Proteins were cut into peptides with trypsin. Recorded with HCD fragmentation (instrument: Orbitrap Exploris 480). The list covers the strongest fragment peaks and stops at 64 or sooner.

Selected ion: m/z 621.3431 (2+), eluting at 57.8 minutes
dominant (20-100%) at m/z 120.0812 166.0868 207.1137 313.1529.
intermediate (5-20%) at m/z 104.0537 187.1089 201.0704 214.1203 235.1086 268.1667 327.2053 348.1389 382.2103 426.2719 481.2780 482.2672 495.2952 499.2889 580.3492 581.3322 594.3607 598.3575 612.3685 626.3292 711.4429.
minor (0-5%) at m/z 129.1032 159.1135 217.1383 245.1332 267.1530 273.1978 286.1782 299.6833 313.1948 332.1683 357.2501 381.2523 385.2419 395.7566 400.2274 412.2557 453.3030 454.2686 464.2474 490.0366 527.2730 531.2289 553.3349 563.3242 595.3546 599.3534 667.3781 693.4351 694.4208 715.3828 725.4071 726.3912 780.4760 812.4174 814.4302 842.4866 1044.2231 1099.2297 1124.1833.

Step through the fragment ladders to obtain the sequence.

Neutral mass 1240.672 Da (precursor m/z 621.3431, 2+).

y series from the C-terminal end, starting value H2O + H+ (19.018):
y1 166.0868: +147.0690 = F
y2 313.1529: +147.0661 = F
y4 531.2289: +218.0760 = possibly A + M(+15.99), or M + S (order not shown)
Step from the final y ion to the whole peptide (MH+): 710.45 = a gap that this step does not resolve

b fragments, read from the N-terminus, starting with one proton (1.007):
b2 187.1089: +186.1016 = possibly S + V (order not shown)
b3 286.1782: +99.0693 = V
b4 385.2419: +99.0637 = V
b5 499.2889: +114.0470 = N
b6 598.3575: +99.0686 = V
b7 711.4429: +113.0854 = L/I
b8 842.4866: +131.0437 = M
From the final b ion to the full peptide (MH+, water subtracted): 381.18 = a gap that this step does not resolve

Between the cleavages of b 842.4866 and y 313.1529, by the precursor mass: 87.05 = S

Sequence with mass gaps: [186.1016]VVNVLMSFF. L is written for L/I.

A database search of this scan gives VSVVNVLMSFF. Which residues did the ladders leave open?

- VS: calculated 186.100, observed 186.1016
The whole peptide comes to 1240.653 Da, against 1240.672 measured.

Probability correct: 0.90
Identified fragments: imm. M (104.0537), imm. F (120.0812), a2 (159.1135), y1 (166.0868), b2 (187.1089), internal SF-CO (207.1137), internal VN (214.1203), internal LM-CO (217.1383), internal SF (235.1086), internal LM (245.1332), b3-H2O (268.1667), b3 (286.1782), y2 (313.1529), internal NVL (327.2053), a4 (357.2501), b4 (385.2419), internal VVNV (412.2557), internal VNVL (426.2719), b5-H2O (481.2780), b5-NH3 (482.2672), b5 (499.2889), y4 (531.2289), b6-H2O (580.3492), b6-NH3 (581.3322), b6 (598.3575), b7-H2O (693.4351), b7-NH3 (694.4208), b7 (711.4429), b8 (842.4866)